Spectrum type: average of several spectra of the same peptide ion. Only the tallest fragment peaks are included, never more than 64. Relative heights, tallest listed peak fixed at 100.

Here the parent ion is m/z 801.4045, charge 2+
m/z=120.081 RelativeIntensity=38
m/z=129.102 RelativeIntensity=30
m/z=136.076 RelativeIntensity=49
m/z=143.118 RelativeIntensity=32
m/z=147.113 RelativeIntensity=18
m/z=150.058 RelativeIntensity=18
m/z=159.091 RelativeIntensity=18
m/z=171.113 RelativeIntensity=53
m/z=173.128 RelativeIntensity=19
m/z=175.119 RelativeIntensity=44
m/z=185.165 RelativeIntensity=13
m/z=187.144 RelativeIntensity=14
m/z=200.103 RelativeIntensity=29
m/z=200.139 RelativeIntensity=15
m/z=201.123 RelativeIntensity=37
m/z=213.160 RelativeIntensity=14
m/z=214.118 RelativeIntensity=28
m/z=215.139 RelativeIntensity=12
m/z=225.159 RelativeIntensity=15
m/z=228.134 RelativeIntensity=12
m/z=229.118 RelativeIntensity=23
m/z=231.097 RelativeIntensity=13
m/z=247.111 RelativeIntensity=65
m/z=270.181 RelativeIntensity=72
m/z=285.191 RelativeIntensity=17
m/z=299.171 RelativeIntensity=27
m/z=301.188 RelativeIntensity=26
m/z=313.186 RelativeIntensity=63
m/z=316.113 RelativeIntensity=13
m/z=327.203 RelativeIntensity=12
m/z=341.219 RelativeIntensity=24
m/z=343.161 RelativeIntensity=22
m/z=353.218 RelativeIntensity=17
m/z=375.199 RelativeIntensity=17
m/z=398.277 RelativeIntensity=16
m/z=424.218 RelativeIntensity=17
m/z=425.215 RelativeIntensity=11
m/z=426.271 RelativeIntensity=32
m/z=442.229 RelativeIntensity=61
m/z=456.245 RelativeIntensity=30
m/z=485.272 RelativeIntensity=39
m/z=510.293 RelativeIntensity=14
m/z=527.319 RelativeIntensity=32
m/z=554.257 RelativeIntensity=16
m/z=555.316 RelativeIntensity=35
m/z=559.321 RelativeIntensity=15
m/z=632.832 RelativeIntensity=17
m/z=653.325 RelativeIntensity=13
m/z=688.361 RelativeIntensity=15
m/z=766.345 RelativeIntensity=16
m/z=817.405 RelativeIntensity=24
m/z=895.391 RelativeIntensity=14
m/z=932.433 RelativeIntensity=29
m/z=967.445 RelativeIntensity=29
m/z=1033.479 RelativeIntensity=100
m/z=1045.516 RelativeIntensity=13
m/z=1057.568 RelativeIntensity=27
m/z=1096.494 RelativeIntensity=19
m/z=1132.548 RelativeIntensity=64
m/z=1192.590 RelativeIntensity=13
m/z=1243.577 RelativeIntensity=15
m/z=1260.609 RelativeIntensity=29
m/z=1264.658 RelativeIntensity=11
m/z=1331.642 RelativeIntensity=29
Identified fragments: {"1033.479": "y9", "270.181": "b3", "1132.548": "y10", "171.113": "b2", "175.119": "y1", "143.118": "a2", "932.433": "y8", "817.405": "y7", "341.219": "b4", "375.199": "y3", "559.321": "y5", "688.361": "y6", "1243.577": "y11-H2O"}
Call: GLVAQ(deam)VTDEEALAER, confident
Mods: deamidation on Q5
Theoretical neutral mass: 1600.7944 Da
Intensity explained: 29%
Organism: Escherichia coli
Order not fixed by the main ion series: G1-L2, A11-L12, A13-E14

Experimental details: organism=Escherichia coli. Method used for fragmentation: HCD.